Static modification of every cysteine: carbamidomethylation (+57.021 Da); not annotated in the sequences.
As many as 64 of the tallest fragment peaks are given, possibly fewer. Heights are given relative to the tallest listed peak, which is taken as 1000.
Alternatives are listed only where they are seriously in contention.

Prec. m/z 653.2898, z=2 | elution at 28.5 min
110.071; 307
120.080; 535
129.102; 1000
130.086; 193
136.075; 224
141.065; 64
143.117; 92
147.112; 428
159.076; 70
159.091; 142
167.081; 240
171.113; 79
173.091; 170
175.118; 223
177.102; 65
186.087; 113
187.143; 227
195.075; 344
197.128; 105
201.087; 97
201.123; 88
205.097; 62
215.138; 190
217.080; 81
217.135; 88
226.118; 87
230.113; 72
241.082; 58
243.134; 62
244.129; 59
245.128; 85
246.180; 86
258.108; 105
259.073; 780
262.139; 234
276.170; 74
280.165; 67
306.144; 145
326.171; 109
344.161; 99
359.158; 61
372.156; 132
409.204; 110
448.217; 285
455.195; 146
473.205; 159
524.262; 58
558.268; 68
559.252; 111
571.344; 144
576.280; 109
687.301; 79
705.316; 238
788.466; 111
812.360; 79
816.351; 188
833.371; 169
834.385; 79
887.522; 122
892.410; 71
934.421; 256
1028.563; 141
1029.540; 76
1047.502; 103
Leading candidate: (-17.03)-QM(+15.99)LTQEQWDK [99%]
PTMs: cyclisation to pyroglutamate on the N-terminus and oxidation on M2
Calculated mass: 1304.5707 Da
Backbone bonds with an ion: 8 of 9
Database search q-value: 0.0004
Precursor neutral mass: 1304.565 Da
Peak labels:
110.071; 307 <n/a>
120.080; 535 <n/a>
129.102; 1000 <y1-H2O+>
130.086; 193 <y1-NH3+>
136.075; 224 <n/a>
141.065; 64 <n/a>
143.117; 92 <n/a>
147.112; 428 <y1+>
159.076; 70 <n/a>
159.091; 142 <immonium W>
167.081; 240 <n/a>
171.113; 79 <n/a>
173.091; 170 <n/a>
175.118; 223 <n/a>
177.102; 65 <n/a>
186.087; 113 <n/a>
187.143; 227 <n/a>
195.075; 344 <b2-CH4SO+>
197.128; 105 <n/a>
201.087; 97 <n/a>
201.123; 88 <n/a>
205.097; 62 <n/a>
215.138; 190 <n/a>
217.080; 81 <n/a>
217.135; 88 <n/a>
226.118; 87 <n/a>
230.113; 72 <n/a>
241.082; 58 <n/a>
243.134; 62 <n/a>
244.129; 59 <y2-H2O+>
245.128; 85 <n/a>
246.180; 86 <n/a>
258.108; 105 <n/a>
259.073; 780 <b2+>
262.139; 234 <y2+>
276.170; 74 <n/a>
280.165; 67 <n/a>
306.144; 145 <n/a>
326.171; 109 <n/a>
344.161; 99 <a3+>
359.158; 61 <n/a>
372.156; 132 <b3+>
409.204; 110 <b4-CH4SO+>
448.217; 285 <y3+>
455.195; 146 <b4-H2O+>
473.205; 159 <b4+>
524.262; 58 <y8++>
558.268; 68 <y4-H2O+>
559.252; 111 <y4-NH3+>
571.344; 144 <n/a>
576.280; 109 <y4+>
687.301; 79 <y5-H2O+>
705.316; 238 <y5+>
788.466; 111 <n/a>
812.360; 79 <n/a>
816.351; 188 <y6-NH3+>
833.371; 169 <y6+>
834.385; 79 <n/a>
887.522; 122 <n/a>
892.410; 71 <n/a>
934.421; 256 <y7+>
1028.563; 141 <n/a>
1029.540; 76 <n/a>
1047.502; 103 <y8+>

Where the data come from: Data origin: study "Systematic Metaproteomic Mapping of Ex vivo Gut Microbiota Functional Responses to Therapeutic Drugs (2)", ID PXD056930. The protease used was trypsin. The peptide ions were fragmented by HCD; the mass spectrometer was Orbitrap Exploris 480.